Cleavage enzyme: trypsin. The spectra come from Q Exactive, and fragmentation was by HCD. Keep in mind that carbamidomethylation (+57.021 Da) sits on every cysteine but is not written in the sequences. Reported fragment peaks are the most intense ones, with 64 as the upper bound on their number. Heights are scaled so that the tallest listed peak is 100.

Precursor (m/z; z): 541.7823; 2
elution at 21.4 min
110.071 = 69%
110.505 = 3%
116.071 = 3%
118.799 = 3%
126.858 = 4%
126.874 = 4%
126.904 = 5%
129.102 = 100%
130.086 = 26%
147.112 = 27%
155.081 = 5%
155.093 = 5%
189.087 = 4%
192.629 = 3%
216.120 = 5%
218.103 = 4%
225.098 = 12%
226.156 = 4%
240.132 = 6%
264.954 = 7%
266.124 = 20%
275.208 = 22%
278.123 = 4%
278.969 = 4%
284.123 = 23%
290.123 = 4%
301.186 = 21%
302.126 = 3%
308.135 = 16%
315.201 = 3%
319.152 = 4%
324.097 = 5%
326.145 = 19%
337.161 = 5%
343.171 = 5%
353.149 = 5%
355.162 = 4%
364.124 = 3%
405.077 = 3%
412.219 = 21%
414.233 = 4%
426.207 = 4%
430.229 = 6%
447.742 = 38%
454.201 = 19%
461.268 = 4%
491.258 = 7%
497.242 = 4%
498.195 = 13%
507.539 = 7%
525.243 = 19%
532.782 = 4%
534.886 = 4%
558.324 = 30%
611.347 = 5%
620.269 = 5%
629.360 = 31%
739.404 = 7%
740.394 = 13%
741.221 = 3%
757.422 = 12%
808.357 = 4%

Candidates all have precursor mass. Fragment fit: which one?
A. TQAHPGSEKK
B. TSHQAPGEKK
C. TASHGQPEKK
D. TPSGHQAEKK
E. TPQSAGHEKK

(B)

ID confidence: 0.99
Ions assigned:
110.071 → imm(H)
129.102 → y1-H2O
130.086 → y1-NH3
147.112 → y1
155.081 → internal-PG
189.087 → b2
225.098 → internal-SH
266.124 → internal-HQ
275.208 → y2
284.123 → internal-PGE
308.135 → b3-H2O
326.145 → b3
337.161 → internal-HQA
355.162 → internal-APGE
412.219 → internal-PGEK
426.207 → a4
447.742 → y8 2+
454.201 → b4
461.268 → y4
491.258 → y9 2+
497.242 → a5
525.243 → b5
532.782 → parent-H2O 2+
558.324 → y5
611.347 → y6-H2O
629.360 → y6
739.404 → y7-H2O
740.394 → y7-NH3
757.422 → y7
808.357 → b8